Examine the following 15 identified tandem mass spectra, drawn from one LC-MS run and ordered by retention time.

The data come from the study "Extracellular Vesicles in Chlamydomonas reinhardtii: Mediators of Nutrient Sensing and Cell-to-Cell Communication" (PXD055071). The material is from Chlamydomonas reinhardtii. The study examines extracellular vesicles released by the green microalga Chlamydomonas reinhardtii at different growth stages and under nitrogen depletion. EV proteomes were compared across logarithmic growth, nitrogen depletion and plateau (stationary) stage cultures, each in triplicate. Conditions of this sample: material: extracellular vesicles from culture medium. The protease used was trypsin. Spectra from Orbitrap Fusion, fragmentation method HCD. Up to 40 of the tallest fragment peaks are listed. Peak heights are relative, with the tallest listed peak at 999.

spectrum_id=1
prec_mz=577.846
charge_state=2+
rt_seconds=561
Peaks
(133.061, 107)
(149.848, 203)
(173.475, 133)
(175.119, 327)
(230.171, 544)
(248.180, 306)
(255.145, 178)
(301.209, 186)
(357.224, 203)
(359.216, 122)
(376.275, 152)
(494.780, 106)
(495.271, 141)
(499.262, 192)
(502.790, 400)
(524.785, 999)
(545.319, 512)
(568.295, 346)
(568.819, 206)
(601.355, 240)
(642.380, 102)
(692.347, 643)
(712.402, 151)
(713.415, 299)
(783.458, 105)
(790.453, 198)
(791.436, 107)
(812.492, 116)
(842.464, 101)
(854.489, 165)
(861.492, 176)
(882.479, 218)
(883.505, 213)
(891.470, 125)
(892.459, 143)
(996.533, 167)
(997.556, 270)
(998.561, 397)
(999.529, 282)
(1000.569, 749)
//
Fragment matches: 175.119 (y1), 230.171 (intact tag), 255.145 (y2-NH3), 301.209 (b1), 642.380 (b6), 712.402 (y8), 713.415 (b7), 783.458 (y9), 812.492 (b8), 854.489 (y10), 883.505 (b9)
Best match: [+229.1629]-AAAAGAAVAPR [very strong]
Mods: a TMT 6/10/11-plex tag on the N-terminus | Calculated monoisotopic mass: 1153.6770 Da | Share of listed intensity explained: 23% | Bonds covered: 8 of 10 | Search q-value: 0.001 | Organism: Chlamydomonas reinhardtii

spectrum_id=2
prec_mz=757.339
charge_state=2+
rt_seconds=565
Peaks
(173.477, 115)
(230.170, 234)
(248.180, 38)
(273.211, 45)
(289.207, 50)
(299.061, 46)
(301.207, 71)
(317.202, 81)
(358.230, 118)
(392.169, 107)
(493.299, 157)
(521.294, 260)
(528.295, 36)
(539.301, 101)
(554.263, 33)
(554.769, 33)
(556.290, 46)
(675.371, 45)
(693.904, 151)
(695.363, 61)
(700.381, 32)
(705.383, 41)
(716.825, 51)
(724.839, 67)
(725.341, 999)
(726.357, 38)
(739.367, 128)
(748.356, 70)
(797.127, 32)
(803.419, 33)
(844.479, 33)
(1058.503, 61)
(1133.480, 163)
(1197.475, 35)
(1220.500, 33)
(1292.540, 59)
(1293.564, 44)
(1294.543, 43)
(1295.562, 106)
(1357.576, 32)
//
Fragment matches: 230.170 (intact tag), 289.207 (a1), 317.202 (b1), 392.169 (y3), 528.295 (b3), 675.371 (b4), 725.341 (precursor-CH4SO++), 803.419 (b5), 1058.503 (b8-CH4SO), 1133.480 (y10-CH4SO), 1197.475 (y10)
Best match: [+229.1629]-SPNFQGM[+15.9949]DC[+57.0215]GR [strong]
Mods: a TMT 6/10/11-plex tag on the N-terminus, oxidation on M7 and carbamidomethylation on C9 | Calculated monoisotopic mass: 1512.6652 Da | Share of listed intensity explained: 47% | Bonds covered: 5 of 10 | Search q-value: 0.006 | Organism: Chlamydomonas reinhardtii

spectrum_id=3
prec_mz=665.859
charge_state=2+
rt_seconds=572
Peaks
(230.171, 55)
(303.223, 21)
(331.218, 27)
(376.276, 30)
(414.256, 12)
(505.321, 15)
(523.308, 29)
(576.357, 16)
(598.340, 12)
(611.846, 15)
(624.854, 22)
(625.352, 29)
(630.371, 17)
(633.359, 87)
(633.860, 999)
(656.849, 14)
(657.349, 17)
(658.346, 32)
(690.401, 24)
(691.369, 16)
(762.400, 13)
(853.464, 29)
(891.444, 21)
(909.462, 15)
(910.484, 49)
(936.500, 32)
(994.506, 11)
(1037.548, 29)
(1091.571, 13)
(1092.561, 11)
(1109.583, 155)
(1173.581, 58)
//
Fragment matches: 230.171 (intact tag), 303.223 (a1), 331.218 (b1), 376.276 (y1), 414.256 (b2-CH4SO), 505.321 (y2), 576.357 (y3), 633.860 (precursor-CH4SO++), 656.849 (precursor-H2O++), 657.349 (precursor-NH3++), 690.401 (y4), 762.400 (b5-CH4SO), 853.464 (y5), 891.444 (b6-CH4SO), 936.500 (y6-CH4SO)
Best match: [+229.1629]-TM[+15.9949]YNAEK[+229.1629] [strong]
Mods: a TMT 6/10/11-plex tag on the N-terminus, oxidation on M2 and a TMT 6/10/11-plex tag on K7 | Calculated monoisotopic mass: 1329.7004 Da | Share of listed intensity explained: 69% | Bonds covered: 6 of 6 | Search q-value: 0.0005 | Organism: Chlamydomonas reinhardtii

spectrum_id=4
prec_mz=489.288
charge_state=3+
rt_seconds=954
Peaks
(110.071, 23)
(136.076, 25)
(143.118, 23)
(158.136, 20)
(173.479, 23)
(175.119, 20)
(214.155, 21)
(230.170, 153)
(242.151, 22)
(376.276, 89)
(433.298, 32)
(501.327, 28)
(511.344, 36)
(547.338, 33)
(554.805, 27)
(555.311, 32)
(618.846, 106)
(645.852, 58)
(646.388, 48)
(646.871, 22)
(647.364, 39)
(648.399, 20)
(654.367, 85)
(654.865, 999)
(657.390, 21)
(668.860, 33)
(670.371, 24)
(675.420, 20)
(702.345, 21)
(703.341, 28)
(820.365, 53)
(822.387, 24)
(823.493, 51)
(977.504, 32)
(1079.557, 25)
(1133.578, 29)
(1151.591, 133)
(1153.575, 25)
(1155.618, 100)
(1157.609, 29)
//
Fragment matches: 136.076 (immonium Y), 230.170 (intact tag), 376.276 (y1), 433.298 (y2), 501.327 (b3), 547.338 (y3), 646.388 (b4-H2O)
Best match: [+229.1629]-AISYTGPNGK[+229.1629] [strong]
Mods: a TMT 6/10/11-plex tag on the N-terminus and a TMT 6/10/11-plex tag on K10 | Calculated monoisotopic mass: 1464.8342 Da | Share of listed intensity explained: 15% | Bonds covered: 4 of 9 | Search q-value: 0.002 | Organism: Chlamydomonas reinhardtii

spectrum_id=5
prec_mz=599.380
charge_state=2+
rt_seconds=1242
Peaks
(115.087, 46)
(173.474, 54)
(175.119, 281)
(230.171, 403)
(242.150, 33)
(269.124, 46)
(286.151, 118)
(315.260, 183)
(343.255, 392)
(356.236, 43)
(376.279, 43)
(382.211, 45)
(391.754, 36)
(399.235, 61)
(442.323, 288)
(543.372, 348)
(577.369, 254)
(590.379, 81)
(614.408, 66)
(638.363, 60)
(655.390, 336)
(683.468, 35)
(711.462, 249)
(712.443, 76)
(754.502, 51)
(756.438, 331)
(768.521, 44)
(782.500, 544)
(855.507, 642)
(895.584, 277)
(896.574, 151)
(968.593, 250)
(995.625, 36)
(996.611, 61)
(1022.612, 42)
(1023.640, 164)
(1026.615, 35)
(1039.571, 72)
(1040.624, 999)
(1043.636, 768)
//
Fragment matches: 175.119 (y1), 230.171 (intact tag), 242.150 (internal LQ), 286.151 (y2-NH3), 315.260 (a1), 343.255 (b1), 399.235 (y3-NH3), 442.323 (b2), 543.372 (b3), 590.379 (precursor-H2O++), 638.363 (y6-NH3), 655.390 (y6), 683.468 (a5), 711.462 (b5), 754.502 (a6), 756.438 (y7), 782.500 (b6), 855.507 (y8), 895.584 (b7), 1023.640 (b8)
Best match: [+229.1629]-LVTPAALQR [very strong]
Mods: a TMT 6/10/11-plex tag on the N-terminus | Calculated monoisotopic mass: 1196.7444 Da | Share of listed intensity explained: 61% | Bonds covered: 7 of 8 | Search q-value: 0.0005 | Organism: Chlamydomonas reinhardtii

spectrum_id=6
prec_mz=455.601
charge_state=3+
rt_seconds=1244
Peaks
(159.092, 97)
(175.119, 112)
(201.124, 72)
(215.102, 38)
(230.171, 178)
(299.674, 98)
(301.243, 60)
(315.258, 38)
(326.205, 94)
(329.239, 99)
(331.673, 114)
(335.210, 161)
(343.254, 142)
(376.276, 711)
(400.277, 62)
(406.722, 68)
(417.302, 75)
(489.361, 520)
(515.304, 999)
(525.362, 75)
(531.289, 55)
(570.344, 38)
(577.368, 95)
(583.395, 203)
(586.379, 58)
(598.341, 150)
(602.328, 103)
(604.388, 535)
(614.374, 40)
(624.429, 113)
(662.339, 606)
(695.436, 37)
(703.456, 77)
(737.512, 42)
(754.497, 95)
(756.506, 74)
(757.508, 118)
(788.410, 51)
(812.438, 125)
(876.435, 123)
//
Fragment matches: 215.102 (internal VD), 230.171 (intact tag), 315.258 (a1), 343.254 (b1), 376.276 (y1), 400.277 (b2), 489.361 (y2), 515.304 (b3), 586.379 (y3-H2O), 598.341 (b4-CH4SO), 604.388 (y3), 662.339 (b4), 703.456 (y4), 812.438 (b6-CH4SO), 876.435 (b6)
Best match: [+229.1629]-LGDM[+15.9949]VDIK[+229.1629] [very strong]
Mods: a TMT 6/10/11-plex tag on the N-terminus, oxidation on M4 and a TMT 6/10/11-plex tag on K8 | Calculated monoisotopic mass: 1363.7787 Da | Share of listed intensity explained: 67% | Bonds covered: 7 of 7 | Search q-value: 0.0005 | Organism: Chlamydomonas reinhardtii

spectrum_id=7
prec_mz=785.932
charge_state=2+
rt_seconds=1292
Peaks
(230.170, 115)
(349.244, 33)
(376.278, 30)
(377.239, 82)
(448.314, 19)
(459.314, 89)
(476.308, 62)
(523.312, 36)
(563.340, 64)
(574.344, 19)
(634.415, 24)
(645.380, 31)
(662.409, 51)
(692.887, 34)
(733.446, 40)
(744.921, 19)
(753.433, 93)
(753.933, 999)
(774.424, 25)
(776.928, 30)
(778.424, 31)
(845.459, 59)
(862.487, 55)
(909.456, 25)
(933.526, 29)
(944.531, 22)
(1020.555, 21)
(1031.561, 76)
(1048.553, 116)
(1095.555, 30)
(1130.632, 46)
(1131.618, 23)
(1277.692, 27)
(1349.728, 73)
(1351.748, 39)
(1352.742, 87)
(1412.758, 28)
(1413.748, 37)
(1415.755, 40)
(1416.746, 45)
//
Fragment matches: 230.170 (intact tag), 349.244 (a1), 376.278 (y1), 377.239 (b1), 448.314 (a2), 459.314 (y2-CH4SO), 476.308 (b2), 523.312 (y2), 563.340 (b3), 574.344 (y3-CH4SO), 634.415 (a4), 645.380 (y4-CH4SO), 662.409 (b4), 733.446 (b5), 753.933 (precursor-CH4SO++), 774.424 (y5-CH4SO), 776.928 (precursor-H2O++), 845.459 (y6-CH4SO), 862.487 (b6), 909.456 (y6), 933.526 (b7), 944.531 (y7-CH4SO), 1020.555 (a8), 1031.561 (y8-CH4SO), 1048.553 (b8), 1095.555 (y8), 1130.632 (y9-CH4SO)
Best match: [+229.1629]-FVSVAEADM[+15.9949]K[+229.1629] [very strong]
Mods: a TMT 6/10/11-plex tag on the N-terminus, oxidation on M9 and a TMT 6/10/11-plex tag on K10 | Calculated monoisotopic mass: 1569.8478 Da | Share of listed intensity explained: 79% | Bonds covered: 9 of 9 | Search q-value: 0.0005 | Organism: Chlamydomonas reinhardtii

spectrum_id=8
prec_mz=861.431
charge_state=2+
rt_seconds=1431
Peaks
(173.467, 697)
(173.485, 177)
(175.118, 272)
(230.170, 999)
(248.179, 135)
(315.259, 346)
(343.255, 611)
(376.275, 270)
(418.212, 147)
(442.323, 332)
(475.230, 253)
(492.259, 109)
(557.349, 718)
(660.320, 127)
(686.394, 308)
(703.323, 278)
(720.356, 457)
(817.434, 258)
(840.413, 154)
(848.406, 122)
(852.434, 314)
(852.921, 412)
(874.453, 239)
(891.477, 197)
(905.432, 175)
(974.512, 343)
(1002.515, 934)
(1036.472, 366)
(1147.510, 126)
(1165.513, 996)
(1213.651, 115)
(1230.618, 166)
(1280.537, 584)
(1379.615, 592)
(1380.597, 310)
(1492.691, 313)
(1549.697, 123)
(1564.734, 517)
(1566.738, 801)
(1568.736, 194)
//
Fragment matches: 175.118 (y1), 230.170 (intact tag), 315.259 (a1), 343.255 (b1), 418.212 (y3-NH3), 442.323 (b2), 475.230 (y4-NH3), 492.259 (y4), 557.349 (b3), 686.394 (b4), 703.323 (y6-NH3), 720.356 (y6), 817.434 (b5), 848.406 (y7), 852.434 (precursor-H2O++), 852.921 (precursor-NH3++), 874.453 (b6), 905.432 (y8), 974.512 (a7), 1002.515 (b7), 1036.472 (y9), 1147.510 (y10-H2O), 1165.513 (y10), 1230.618 (b9), 1280.537 (y11), 1379.615 (y12)
Best match: [+229.1629]-LVDEMGQPMGPYR [very strong]
Mods: a TMT 6/10/11-plex tag on the N-terminus | Calculated monoisotopic mass: 1720.8480 Da | Share of listed intensity explained: 72% | Bonds covered: 9 of 12 | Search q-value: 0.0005 | Organism: Chlamydomonas reinhardtii

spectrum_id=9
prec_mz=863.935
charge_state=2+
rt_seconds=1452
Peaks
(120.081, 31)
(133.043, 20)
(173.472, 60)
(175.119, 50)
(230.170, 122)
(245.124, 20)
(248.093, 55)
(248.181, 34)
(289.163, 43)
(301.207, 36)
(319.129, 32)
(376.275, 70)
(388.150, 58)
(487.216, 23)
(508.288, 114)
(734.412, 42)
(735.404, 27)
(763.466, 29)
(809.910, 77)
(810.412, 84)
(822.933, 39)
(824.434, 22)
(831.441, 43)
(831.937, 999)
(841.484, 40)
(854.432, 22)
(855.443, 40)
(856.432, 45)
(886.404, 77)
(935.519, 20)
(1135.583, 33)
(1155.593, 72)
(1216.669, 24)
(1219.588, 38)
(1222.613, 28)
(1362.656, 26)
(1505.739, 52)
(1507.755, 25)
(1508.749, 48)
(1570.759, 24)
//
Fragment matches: 120.081 (immonium F), 175.119 (y1), 230.170 (intact tag), 245.124 (y2-NH3), 301.207 (b1), 508.288 (y4), 831.937 (precursor-CH4SO++), 1135.583 (y10), 1155.593 (b10-CH4SO), 1219.588 (b10), 1222.613 (y11)
Best match: [+229.1629]-AGM[+15.9949]SAEQIADFVSR [strong]
Mods: a TMT 6/10/11-plex tag on the N-terminus and oxidation on M3 | Calculated monoisotopic mass: 1725.8559 Da | Share of listed intensity explained: 56% | Bonds covered: 5 of 13 | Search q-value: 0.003 | Organism: Chlamydomonas reinhardtii

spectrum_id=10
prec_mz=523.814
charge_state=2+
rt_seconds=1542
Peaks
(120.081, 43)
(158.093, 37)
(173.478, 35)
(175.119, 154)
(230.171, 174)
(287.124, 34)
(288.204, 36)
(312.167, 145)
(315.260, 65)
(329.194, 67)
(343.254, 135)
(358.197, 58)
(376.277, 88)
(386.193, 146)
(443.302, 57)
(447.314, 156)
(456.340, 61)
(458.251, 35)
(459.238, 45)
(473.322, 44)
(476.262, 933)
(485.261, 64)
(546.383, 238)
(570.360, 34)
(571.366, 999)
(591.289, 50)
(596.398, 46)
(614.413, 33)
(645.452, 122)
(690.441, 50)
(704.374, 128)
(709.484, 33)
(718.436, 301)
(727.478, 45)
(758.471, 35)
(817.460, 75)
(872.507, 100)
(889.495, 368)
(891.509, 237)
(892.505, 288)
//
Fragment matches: 120.081 (immonium F), 158.093 (y1-NH3), 175.119 (y1), 230.171 (intact tag), 312.167 (y3-NH3), 315.260 (a1), 329.194 (y3), 343.254 (b1), 456.340 (b2), 458.251 (y4-H2O), 459.238 (y4-NH3), 476.262 (y4), 571.366 (b3), 591.289 (y5), 690.441 (a4), 704.374 (y6), 718.436 (b4), 872.507 (b6)
Best match: [+229.1629]-LLDFPGR [very strong]
Mods: a TMT 6/10/11-plex tag on the N-terminus | Calculated monoisotopic mass: 1045.6123 Da | Share of listed intensity explained: 61% | Bonds covered: 5 of 6 | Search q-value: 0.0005 | Organism: Chlamydomonas reinhardtii

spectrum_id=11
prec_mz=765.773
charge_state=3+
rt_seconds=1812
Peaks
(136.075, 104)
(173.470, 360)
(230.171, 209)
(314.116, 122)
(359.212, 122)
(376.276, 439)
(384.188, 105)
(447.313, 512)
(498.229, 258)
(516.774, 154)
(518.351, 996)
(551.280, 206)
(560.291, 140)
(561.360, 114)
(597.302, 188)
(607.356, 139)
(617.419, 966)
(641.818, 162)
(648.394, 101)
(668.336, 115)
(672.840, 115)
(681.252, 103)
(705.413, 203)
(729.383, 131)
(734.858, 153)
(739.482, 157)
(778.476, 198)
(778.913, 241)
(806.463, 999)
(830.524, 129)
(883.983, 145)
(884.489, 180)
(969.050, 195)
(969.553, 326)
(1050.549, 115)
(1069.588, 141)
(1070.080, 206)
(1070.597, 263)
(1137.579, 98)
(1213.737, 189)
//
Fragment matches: 136.075 (immonium Y), 230.171 (intact tag), 359.212 (b1), 672.840 (b9++), 729.383 (b10++), 739.482 (y6), 778.913 (b11++), 883.983 (b13++), 884.489 (b13++ M+1), 969.050 (y16++), 969.553 (y16++ M+1)
Best match: [+229.1629]-EPYRPQNTELVPLLLQR [strong]
Mods: a TMT 6/10/11-plex tag on the N-terminus | Calculated monoisotopic mass: 2294.2950 Da | Share of listed intensity explained: 20% | Bonds covered: 5 of 16 | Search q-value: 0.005 | Organism: Chlamydomonas reinhardtii

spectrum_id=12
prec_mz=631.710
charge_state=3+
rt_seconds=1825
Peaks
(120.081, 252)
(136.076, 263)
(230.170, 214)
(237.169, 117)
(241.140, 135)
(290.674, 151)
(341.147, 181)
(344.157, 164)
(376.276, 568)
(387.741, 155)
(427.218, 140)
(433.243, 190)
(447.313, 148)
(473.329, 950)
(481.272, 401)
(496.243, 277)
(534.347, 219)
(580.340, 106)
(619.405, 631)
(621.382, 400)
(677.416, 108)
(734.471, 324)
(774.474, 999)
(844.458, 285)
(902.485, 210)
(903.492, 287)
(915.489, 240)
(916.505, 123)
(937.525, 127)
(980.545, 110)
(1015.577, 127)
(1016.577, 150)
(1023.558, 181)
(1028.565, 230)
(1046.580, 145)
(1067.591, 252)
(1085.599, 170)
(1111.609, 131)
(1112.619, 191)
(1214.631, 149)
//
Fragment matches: 136.076 (immonium Y), 230.170 (intact tag), 341.147 (internal PQD), 376.276 (y1), 447.313 (y2), 534.347 (y3), 580.340 (y9-H2O++), 619.405 (b3), 621.382 (y4), 734.471 (y5), 1028.565 (b7-H2O), 1046.580 (b7)
Best match: [+229.1629]-YILPQDSILSSAK[+229.1629] [very strong]
Mods: a TMT 6/10/11-plex tag on the N-terminus and a TMT 6/10/11-plex tag on K13 | Calculated monoisotopic mass: 1892.1025 Da | Share of listed intensity explained: 34% | Bonds covered: 7 of 12 | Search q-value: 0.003 | Organism: Chlamydomonas reinhardtii

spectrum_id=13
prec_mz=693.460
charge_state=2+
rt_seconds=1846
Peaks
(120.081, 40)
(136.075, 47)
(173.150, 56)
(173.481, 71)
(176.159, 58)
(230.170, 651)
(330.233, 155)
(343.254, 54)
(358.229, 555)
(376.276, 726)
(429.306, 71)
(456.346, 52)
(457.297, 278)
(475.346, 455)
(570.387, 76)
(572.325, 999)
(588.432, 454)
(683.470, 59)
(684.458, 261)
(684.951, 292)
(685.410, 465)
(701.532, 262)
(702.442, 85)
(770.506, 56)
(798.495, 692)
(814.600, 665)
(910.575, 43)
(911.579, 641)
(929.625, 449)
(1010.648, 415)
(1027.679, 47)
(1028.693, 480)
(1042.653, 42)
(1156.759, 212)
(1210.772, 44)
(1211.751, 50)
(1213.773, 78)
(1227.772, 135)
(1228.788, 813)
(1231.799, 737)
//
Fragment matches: 230.170 (intact tag), 330.233 (a1), 358.229 (b1), 376.276 (y1), 429.306 (a2), 457.297 (b2), 475.346 (y2), 572.325 (b3), 588.432 (y3), 684.458 (precursor-H2O++), 684.951 (precursor-NH3++), 685.410 (b4), 798.495 (b5), 814.600 (y5), 911.579 (b6), 929.625 (y6), 1010.648 (b7), 1028.693 (y7)
Best match: [+229.1629]-QVDLLLVK[+229.1629] [very strong]
Mods: a TMT 6/10/11-plex tag on the N-terminus and a TMT 6/10/11-plex tag on K8 | Calculated monoisotopic mass: 1384.9059 Da | Share of listed intensity explained: 74% | Bonds covered: 7 of 7 | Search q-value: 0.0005 | Organism: Chlamydomonas reinhardtii

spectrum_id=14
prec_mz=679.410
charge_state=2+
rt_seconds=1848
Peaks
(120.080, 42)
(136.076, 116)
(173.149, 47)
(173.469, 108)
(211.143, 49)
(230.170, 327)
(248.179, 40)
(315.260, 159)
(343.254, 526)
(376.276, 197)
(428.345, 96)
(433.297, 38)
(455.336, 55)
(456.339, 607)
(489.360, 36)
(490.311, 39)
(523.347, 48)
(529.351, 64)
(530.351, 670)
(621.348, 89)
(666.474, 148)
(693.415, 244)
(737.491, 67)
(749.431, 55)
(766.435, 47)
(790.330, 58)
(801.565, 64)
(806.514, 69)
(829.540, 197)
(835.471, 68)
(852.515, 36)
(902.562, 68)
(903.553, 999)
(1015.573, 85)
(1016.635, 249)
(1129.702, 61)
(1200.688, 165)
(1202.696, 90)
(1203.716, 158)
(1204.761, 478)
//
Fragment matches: 120.080 (immonium F), 136.076 (immonium Y), 230.170 (intact tag), 315.260 (a1), 343.254 (b1), 376.276 (y1), 523.347 (y2), 621.348 (b3), 737.491 (y4), 835.471 (b5), 852.515 (y5), 1015.573 (y6)
Best match: [+229.1629]-LYDTLFK[+229.1629] [very strong]
Mods: a TMT 6/10/11-plex tag on the N-terminus and a TMT 6/10/11-plex tag on K7 | Calculated monoisotopic mass: 1356.8059 Da | Share of listed intensity explained: 26% | Bonds covered: 5 of 6 | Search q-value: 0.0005 | Organism: Chlamydomonas reinhardtii
Likely interfering peptide: [+229.1629]-LLPLYPGK[+229.1629], 2+, precursor 679.95. Ions: 433.297 (y2), 456.339 (b2), 530.351 (y3), 666.474 (b4), 693.415 (y4), 829.540 (b5), 903.553 (y6), 1016.635 (y7)

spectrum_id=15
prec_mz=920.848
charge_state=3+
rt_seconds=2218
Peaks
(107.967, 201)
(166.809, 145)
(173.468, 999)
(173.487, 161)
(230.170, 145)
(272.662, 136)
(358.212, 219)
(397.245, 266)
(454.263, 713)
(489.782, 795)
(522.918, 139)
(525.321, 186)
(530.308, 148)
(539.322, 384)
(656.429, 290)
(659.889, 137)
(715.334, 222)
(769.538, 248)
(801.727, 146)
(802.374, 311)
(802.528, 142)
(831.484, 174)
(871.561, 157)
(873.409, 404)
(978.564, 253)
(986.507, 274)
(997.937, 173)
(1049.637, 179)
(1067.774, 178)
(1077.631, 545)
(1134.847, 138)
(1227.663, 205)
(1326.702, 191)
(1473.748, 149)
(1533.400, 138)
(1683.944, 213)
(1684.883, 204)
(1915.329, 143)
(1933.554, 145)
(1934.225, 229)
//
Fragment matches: 230.170 (intact tag), 358.212 (internal PIF), 397.245 (b5++), 454.263 (b6++), 489.782 (b7++), 530.308 (b8-H2O++), 539.322 (b8++), 656.429 (b4), 715.334 (y6), 802.374 (y7), 831.484 (b13++), 873.409 (y8), 978.564 (b7), 986.507 (y9), 1049.637 (a8), 1077.631 (b8), 1326.702 (y12), 1473.748 (y13)
Best match: [+229.1629]-VVIDHNAVPIFVQLLASPNDDVR [very strong]
Mods: a TMT 6/10/11-plex tag on the N-terminus | Calculated monoisotopic mass: 2759.5173 Da | Share of listed intensity explained: 55% | Bonds covered: 12 of 22 | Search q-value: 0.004 | Organism: Chlamydomonas reinhardtii